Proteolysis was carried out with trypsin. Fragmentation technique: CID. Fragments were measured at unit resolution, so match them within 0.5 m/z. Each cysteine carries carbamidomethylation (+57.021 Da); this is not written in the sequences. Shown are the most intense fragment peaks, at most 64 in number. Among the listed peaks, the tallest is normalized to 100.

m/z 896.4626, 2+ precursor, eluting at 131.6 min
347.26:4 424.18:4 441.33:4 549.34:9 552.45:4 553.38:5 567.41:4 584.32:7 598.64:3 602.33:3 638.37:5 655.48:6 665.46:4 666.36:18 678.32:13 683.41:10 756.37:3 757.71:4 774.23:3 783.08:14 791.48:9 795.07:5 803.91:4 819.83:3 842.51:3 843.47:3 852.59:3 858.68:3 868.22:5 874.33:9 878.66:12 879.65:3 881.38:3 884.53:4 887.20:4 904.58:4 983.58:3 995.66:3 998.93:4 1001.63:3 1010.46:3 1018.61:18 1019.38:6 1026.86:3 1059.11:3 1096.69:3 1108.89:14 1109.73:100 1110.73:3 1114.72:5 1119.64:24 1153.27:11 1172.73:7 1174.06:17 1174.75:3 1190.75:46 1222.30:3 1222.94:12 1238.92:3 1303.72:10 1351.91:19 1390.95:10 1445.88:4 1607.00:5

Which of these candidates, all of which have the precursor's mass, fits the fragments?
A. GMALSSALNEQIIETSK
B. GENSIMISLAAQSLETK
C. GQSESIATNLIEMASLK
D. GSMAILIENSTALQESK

Which one? C, GQSESIATNLIEMASLK. Compare the matched b and y ions: 3 for A, 3 for B, 18 for C and 5 for D.

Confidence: near certain, 99%
What each peak is: {"y11": 1190.75, "y10": 1119.64, "y9": 1018.61, "y6": 678.32, "y12": 1303.72, "y13": 1390.95, "y7": 791.48, "y5": 549.34, "b6-H2O": 584.32, "y11-H2O": 1172.73, "b7-H2O": 655.48, "b11": 1114.72, "y15": 1607.00, "y3": 347.26, "b14": 1445.88, "y8": 904.58, "b11-H2O": 1096.69, "b8-H2O": 756.37, "b10-H2O": 983.58, "b6": 602.33}